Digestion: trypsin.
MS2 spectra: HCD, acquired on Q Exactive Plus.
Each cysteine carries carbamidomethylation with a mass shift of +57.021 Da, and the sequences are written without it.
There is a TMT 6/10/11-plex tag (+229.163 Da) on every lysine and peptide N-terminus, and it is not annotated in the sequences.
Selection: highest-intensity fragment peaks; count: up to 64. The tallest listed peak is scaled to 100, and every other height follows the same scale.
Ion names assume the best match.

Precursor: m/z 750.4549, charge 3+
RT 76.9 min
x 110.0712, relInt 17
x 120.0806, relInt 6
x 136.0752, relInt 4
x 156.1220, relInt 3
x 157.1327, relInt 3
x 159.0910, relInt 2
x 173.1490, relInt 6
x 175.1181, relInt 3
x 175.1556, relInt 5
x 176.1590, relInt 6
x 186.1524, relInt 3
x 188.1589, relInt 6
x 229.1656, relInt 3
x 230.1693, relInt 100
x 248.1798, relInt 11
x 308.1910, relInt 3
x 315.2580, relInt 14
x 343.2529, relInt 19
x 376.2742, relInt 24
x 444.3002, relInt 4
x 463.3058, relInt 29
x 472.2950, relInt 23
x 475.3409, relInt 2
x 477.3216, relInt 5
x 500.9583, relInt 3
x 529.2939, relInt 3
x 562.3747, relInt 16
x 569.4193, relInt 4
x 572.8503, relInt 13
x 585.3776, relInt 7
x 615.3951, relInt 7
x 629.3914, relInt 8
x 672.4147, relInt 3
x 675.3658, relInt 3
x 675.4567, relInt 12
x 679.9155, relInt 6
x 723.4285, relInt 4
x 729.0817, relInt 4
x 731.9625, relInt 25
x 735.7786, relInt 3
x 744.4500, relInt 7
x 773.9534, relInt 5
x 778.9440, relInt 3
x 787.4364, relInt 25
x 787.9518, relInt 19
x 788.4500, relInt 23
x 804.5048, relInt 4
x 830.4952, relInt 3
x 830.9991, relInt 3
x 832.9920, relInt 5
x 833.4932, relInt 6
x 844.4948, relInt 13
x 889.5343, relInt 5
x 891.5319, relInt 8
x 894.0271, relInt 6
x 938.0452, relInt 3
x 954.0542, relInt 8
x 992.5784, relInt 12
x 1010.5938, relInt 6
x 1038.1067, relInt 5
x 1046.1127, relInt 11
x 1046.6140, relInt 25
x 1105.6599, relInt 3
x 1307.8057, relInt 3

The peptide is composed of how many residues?
14 residues in total.

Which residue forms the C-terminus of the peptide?
K = lysine.

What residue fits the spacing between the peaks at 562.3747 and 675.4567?
The two peaks differ by 113.0820; this matches leucine or isoleucine (L/I), residue mass 113.0841.

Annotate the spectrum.
376.27 → y1
463.31 → y2
562.37 → y3
675.46 → y4
804.50 → y5
891.53 → y6
992.58 → y7
1105.66 → y8
731.96 → y9^2
832.99 → y11^2
889.53 → y12^2
954.05 → y13^2
343.25 → b1
472.30 → b2
585.38 → b3
672.41 → b4
787.44 → b5
572.85 → b6^2
629.39 → b7^2
679.92 → b8^2
723.43 → b9^2
787.95 → b10^2
844.49 → b11^2
894.03 → b12^2
778.94 → b10-18^2
315.26 → a1
444.30 → a2
744.45 → parent-18^3
230.17 → cleaved tag
788.45 → b10^2 isotope
833.49 → y11^2 isotope

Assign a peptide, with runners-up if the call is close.
IEISDKITSELVSK
Conf.: near certain, 99%

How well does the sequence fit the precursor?
Computed m/z 750.4572, giving -3.1 ppm error.

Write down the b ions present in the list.
b1, b2, b3, b4, b5, b6, b7, b8, b9, b10, b11 and b12.

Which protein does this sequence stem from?
Cytoskeleton-associated protein 5 (Ckap5, A2AGT5), residues 855 to 868.